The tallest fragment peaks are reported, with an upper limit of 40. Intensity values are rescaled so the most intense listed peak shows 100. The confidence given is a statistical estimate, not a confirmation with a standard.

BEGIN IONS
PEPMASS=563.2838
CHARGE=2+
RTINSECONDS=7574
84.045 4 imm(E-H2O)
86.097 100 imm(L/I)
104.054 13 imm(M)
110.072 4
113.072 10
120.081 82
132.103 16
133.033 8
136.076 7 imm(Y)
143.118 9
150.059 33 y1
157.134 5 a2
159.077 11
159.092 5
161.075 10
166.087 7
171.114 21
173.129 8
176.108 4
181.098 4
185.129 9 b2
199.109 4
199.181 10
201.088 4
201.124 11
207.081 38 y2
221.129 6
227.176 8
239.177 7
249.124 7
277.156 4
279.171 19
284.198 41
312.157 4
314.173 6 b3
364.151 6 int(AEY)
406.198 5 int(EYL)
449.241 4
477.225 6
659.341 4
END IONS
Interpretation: IAEYLESLGM, 0.50
Observed mass: 1124.553 Da

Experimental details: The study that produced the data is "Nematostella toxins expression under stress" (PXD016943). The sample was obtained from Nematostella vectensis. Digest: trypsin. Mass spectrometer: Q Exactive. Fragmentation method: HCD.